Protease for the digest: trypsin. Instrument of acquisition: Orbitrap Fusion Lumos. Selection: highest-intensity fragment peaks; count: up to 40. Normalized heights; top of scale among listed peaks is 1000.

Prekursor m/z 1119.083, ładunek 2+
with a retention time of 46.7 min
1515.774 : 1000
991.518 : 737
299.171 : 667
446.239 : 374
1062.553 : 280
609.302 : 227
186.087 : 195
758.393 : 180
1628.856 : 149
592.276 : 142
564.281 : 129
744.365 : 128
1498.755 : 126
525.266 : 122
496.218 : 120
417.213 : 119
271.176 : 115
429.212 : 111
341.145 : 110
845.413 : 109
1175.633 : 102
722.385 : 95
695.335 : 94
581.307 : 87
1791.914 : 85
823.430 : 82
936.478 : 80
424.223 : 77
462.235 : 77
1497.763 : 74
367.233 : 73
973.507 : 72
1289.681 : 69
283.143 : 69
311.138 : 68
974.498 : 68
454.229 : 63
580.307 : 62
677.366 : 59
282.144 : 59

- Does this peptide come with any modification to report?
  No modifications to list.

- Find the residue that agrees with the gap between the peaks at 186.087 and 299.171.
  That is a gap of 113.084, so it matches leucine or isoleucine (L/I) (residue mass 113.084).

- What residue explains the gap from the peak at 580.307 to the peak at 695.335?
  The gap comes to 115.028. The residue that fits is aspartate (D), residue mass 115.027.

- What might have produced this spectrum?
  - NALFYLPENLAPAKDNFATK: confident

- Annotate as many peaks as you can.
  y5 (580.31), y6 (695.34), y7 (823.43), y9 (991.52), y10 (1062.55), y12 (1289.68), y14 (1515.77), y14^2+ (758.39), y15 (1628.86), y16 (1791.91), b2 (186.09), b3 (299.17), b4 (446.24), b5 (609.30), b6 (722.39), y9-H2O (973.51), y9-NH3 (974.50), y14-H2O (1497.76), y14-NH3 (1498.76), b3-NH3 (282.14), b4-NH3 (429.21), b5-NH3 (592.28), a3 (271.18), a5 (581.31), internal-FY-CO (283.14), internal-FY (311.14), internal-PEN (341.15), internal-LFY (424.22), internal-LPEN (454.23), internal-PENLA (525.27)

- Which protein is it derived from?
  Uncharacterized protein (CUC04_06410, A0A2G9IH31), residues 869 to 888; it is shared, with other genes numbering 11.

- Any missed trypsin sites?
  1; cleavage was missed after K14.

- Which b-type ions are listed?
  b2, b3, b4, b5 and b6.